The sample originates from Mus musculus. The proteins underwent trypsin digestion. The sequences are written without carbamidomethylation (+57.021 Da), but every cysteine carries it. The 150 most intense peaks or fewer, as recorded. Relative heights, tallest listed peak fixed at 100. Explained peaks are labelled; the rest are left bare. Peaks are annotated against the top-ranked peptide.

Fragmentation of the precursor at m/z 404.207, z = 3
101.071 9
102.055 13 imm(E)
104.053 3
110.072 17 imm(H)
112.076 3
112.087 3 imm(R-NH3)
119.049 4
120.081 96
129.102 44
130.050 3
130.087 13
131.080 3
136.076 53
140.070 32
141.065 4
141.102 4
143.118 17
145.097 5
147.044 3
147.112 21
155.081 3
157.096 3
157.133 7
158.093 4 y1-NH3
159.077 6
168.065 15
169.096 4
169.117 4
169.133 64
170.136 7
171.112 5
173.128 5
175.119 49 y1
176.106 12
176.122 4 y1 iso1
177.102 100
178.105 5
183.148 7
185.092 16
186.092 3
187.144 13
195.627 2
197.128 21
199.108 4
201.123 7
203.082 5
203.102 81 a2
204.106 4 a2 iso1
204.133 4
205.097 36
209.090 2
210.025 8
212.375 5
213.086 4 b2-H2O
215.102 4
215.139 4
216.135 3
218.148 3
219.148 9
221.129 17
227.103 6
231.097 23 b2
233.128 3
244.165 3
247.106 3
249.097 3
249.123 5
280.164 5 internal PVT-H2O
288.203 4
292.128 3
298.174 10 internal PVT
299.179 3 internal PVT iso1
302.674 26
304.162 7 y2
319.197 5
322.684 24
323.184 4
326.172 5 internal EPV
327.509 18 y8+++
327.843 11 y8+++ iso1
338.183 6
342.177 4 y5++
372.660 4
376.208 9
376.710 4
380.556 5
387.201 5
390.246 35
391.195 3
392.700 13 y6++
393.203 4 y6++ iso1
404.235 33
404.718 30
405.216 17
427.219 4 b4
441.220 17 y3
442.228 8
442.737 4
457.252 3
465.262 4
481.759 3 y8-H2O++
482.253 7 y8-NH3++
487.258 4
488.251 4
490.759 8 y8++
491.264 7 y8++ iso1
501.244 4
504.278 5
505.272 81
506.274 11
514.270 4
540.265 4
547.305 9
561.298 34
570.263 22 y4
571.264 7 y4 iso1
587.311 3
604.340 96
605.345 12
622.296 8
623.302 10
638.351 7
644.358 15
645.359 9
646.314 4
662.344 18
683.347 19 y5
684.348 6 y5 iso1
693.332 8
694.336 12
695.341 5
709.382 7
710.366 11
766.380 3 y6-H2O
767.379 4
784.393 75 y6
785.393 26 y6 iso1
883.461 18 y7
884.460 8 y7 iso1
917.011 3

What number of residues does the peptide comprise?
Residue count: 10.

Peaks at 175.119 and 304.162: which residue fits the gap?
The two peaks differ by 129.043; this matches glutamate (E), residue mass 129.043.

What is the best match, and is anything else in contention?
TEPVTLEHER
Estimated confidence: 0.99